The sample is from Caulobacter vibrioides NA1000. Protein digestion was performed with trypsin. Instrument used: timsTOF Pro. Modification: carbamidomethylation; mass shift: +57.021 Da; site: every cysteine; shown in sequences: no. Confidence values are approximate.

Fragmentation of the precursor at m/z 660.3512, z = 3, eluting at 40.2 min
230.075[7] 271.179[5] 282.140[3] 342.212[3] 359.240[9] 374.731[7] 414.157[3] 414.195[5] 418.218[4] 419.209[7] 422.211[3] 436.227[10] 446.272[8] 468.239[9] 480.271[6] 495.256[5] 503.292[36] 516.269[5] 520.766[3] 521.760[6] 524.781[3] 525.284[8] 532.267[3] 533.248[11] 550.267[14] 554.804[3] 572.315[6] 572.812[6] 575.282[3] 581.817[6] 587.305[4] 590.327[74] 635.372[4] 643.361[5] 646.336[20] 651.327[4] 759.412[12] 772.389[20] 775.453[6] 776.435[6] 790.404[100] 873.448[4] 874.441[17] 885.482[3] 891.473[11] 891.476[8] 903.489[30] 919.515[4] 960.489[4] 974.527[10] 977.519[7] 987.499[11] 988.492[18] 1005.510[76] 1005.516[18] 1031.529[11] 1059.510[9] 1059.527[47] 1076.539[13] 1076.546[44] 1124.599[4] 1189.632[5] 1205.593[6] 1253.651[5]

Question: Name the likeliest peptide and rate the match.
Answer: {"QGIHNILDNALEASGSALR": "99%"}

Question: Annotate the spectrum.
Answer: 230.08 DN internal | 271.18 a3 | 342.21 y3-NH3 | 359.24 y3 | 414.20 LDNA internal | 418.22 b4-H2O | 422.21 GIHN internal | 436.23 b4 | 446.27 y4 | 503.29 y5 | 532.27 b5-H2O | 533.25 b5-NH3 | 550.27 b5 | 572.32 y6-H2O | 590.33 y6 | 646.34 b6-NH3 | 651.33 b12-NH3++ | 759.41 b7-NH3 | 772.39 y8-H2O | 776.44 b7 | 790.40 y8 | 874.44 b8-NH3 | 885.48 y9-H2O | 891.47 b8 | 903.49 y9 | 974.53 y10 | 977.52 a9 | 987.50 b9-H2O | 988.49 b9-NH3 | 1005.51 b9 | 1059.53 b10-NH3 | 1076.55 b10 | 1189.63 b11

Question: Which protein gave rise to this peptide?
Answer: histidine kinase (CCNA_01846, A0A0H3C988), residues 344 to 362.

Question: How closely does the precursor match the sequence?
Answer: m/z calculated: 660.3483. Resulting error: +4.3 ppm.

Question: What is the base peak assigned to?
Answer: The m/z 790.404 peak is y8, meaning the last 8 residues (EASGSALR), charge 1+.

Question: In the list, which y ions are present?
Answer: y3, y4, y5, y6, y8, y9 and y10.